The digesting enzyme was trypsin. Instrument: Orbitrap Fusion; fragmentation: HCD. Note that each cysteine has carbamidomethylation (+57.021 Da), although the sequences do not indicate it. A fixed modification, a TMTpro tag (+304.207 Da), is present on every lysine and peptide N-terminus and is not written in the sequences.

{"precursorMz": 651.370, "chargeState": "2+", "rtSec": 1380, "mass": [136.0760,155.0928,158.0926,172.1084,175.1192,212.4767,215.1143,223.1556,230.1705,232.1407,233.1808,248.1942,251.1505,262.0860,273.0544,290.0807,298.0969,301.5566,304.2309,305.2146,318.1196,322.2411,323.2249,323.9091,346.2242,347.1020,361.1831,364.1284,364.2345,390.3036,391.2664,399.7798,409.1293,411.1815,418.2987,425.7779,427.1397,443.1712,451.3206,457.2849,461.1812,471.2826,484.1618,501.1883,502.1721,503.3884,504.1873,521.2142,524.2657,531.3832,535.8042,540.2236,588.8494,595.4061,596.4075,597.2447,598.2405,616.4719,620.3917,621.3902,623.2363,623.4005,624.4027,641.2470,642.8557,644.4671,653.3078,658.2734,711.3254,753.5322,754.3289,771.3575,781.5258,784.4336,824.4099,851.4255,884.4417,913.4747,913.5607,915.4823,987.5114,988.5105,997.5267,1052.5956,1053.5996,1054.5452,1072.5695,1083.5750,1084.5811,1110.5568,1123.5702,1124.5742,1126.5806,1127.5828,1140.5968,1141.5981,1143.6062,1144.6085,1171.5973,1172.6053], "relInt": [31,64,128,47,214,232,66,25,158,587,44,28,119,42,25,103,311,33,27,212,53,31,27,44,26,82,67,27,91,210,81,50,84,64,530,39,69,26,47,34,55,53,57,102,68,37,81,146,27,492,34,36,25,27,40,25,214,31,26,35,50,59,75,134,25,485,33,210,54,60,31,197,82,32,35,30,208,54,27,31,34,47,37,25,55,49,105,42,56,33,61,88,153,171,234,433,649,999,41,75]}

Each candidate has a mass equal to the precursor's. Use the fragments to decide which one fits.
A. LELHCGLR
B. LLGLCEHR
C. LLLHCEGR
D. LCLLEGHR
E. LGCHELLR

C, peptide LLLHCEGR.

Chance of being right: 99%
Assignments:
* 175.1192 = y1
* 232.1407 = y2
* 361.1831 = y3
* 521.2142 = y4
* 658.2734 = y5
* 771.3575 = y6
* 884.4417 = y7
* 418.2987 = b1
* 531.3832 = b2
* 644.4671 = b3
* 781.5258 = b4
* 391.2664 = b4^2
* 471.2826 = b5^2
* 535.8042 = b6^2
* 158.0926 = y1-NH3
* 215.1143 = y2-NH3
* 504.1873 = y4-NH3
* 641.2470 = y5-NH3
* 754.3289 = y6-NH3
* 1052.5956 = b6-H2O
* 390.3036 = a1
* 503.3884 = a2
* 616.4719 = a3
* 753.5322 = a4
* 642.8557 = parent-NH3^2
* 347.1020 = int(CEG)
* 364.2345 = int(LLH)
* 409.1293 = int(HCE-H2O)
* 411.1815 = int(LHC)
* 427.1397 = int(HCE)
* 484.1618 = int(HCEG)
* 524.2657 = int(LLHC)
* 540.2236 = int(LHCE)
* 305.2146 = intact tag